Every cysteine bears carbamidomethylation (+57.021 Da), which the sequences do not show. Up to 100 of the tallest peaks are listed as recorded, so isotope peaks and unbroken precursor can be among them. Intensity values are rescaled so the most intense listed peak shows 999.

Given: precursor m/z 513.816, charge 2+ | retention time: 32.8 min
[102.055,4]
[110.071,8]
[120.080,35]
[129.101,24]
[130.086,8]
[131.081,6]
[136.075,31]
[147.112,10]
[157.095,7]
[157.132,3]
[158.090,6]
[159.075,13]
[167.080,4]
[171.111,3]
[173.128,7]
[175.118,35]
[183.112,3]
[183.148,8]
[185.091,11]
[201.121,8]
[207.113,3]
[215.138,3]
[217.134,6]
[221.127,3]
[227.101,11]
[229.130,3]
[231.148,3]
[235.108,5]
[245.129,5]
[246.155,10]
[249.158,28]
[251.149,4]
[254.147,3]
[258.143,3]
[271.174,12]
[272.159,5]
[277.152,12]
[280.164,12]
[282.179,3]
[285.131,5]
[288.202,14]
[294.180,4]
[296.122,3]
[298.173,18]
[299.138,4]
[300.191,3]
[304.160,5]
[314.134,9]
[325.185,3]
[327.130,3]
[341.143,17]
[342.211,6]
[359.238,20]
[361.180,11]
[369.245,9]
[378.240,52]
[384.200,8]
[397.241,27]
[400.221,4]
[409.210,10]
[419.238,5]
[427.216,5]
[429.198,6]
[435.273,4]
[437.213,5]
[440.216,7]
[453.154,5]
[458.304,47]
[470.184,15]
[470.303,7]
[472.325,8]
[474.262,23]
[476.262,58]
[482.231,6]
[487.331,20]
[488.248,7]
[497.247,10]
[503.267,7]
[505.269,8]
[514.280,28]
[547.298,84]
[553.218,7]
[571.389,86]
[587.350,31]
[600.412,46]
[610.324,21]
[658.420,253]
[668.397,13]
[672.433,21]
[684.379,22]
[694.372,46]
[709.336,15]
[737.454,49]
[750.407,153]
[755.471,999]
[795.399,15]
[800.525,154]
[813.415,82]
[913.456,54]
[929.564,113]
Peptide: (ac)-SKPTVLALR
Reliability: 0.80
Lower-ranked matches: (ac)-SPKTVLALR [0.05]
Fragment assignments (first sequence): 175.118 y_1 | 288.202 y_2 | 359.238 y_3 | 472.325 y_4 | 571.389 y_5 | 672.433 y_6 | 258.143 b_2 | 668.397 b_6 | 158.090 y_1-NH3 | 271.174 y_2-NH3 | 342.211 y_3-NH3 | 102.055 a_1

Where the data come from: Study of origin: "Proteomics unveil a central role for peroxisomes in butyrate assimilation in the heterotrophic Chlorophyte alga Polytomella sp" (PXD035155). Sample organism: Polytomella sp. SAG 198.80. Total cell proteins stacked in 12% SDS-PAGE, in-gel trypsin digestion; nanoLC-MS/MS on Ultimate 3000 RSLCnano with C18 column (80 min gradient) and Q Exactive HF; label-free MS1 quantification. Recorded for this sample: strain: SAG 198.80; material: cells; medium: HAP medium with acetate (1 gC/L); time: exponential growth phase. Proteins were proteolysed with trypsin. Source instrument: Q Exactive HF.